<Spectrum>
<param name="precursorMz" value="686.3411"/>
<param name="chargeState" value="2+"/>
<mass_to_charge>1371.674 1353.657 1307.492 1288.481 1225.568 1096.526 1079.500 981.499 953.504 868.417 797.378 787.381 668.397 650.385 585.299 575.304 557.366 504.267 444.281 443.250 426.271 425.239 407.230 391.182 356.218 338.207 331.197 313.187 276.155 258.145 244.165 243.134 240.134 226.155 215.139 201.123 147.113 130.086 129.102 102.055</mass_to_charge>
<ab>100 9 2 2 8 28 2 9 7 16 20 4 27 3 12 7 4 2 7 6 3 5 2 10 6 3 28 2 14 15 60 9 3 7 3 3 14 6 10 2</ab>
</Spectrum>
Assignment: RGEIEPDAIDEK - high
Modifications: none | Chemical formula: C57H94N16O23 | Error: -0.1 ppm | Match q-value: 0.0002 | Protein match: Tritrans,polycis-undecaprenyl-diphosphate synthase (geranylgeranyl-diphosphate specific) (uppS, A0A2K5APZ6) | Position in protein: 183-194 | Observed mass: 1370.668 Da | Stretches of unproven order: R1-E5, P6-D7
Assignments:
imm E 102.055
y_1-H2O 129.102
y_1-NH3 130.086
y_1 147.113
y_2-H2O 258.145
y_2 276.155
y_3 391.182
y_4 504.267
y_5 575.304
b_5 585.299
y_7 787.381
b_7 797.378
b_8 868.417
a_9 953.504
b_9 981.499
b_10-NH3 1079.500
b_10 1096.526
b_11 1225.568
precursor 1371.674

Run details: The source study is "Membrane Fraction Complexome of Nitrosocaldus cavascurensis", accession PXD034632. The sample material stems from Candidatus Nitrosocaldus cavascurensis. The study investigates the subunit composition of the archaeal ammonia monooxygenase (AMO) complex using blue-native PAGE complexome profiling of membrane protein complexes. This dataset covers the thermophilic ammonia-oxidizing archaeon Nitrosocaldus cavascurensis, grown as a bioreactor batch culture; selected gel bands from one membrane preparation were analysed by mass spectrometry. Proteins were subjected to digestion with trypsin. The instrument used was Q Exactive HF. Fragment peaks have been charge-reduced to 1+ wherever their charge could be determined.